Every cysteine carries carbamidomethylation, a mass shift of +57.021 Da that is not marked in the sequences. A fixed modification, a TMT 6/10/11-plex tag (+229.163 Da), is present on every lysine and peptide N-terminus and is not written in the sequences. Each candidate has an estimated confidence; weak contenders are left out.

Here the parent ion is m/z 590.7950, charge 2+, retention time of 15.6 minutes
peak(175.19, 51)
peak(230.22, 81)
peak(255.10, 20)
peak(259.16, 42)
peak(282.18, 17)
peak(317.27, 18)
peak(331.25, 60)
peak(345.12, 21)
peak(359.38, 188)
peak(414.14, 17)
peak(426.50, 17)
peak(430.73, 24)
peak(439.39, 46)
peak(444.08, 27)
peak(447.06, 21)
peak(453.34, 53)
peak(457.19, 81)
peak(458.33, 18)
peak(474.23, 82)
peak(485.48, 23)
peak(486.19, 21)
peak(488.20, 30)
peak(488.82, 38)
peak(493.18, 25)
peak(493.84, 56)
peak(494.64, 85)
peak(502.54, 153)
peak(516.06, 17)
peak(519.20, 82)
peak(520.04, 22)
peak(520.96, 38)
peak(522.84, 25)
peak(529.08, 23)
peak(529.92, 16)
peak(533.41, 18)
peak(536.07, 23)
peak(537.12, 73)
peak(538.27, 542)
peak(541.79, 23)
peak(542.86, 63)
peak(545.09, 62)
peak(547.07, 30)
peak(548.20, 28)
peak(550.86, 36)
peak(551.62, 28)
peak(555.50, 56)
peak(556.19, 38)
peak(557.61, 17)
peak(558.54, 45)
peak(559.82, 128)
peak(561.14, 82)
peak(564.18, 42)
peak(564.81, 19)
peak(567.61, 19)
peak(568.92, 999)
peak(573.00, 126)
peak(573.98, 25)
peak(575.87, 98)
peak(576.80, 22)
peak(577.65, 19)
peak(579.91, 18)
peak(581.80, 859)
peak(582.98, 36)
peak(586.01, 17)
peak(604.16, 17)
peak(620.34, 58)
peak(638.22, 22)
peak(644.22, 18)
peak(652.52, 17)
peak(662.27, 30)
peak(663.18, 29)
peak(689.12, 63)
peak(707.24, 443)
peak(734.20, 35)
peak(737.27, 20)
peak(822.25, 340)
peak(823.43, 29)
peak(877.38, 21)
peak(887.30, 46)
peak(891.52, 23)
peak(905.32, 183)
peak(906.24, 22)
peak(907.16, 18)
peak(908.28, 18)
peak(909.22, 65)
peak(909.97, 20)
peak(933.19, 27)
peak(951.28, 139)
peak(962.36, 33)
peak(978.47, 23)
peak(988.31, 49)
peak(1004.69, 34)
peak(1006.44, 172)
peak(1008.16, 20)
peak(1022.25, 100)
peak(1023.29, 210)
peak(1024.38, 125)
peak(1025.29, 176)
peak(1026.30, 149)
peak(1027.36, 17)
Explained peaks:
175.19 y1 +R
474.23 y4 +PTT
561.14 y5 +S
662.27 y6 +T
822.25 y7 +C
519.20 b2 +EC
620.34 b3 +T
707.24 b4 +S
905.32 b6 +PT
1006.44 b7 +T
259.16 y2-NH3
457.19 y4-NH3
887.30 b6-H2O
988.31 b7-H2O
331.25 a1
877.38 a6
581.80 parent-H2O++
458.33 y4-NH3 M+1
520.04 b2 M+1
823.43 y7 M+1
906.24 b6 M+1
Likeliest peptide: ECTSPTTR - 99%
Mods: only the fixed ones; Formula: C44[13C]4H82N13[15N]O18S; Theoretical neutral mass: 1179.5757 Da; Explained intensity: 35%; Bond coverage: 6 of 7; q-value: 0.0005; Organism: Mus musculus; Order taken from the database: P5-T6

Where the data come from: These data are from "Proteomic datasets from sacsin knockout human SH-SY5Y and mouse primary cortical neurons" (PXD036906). Organism(s): Mus musculus. Proteolysis: trypsin. Fragmentation technique: CID. MS2 resolution: low (0.5 m/z tolerance).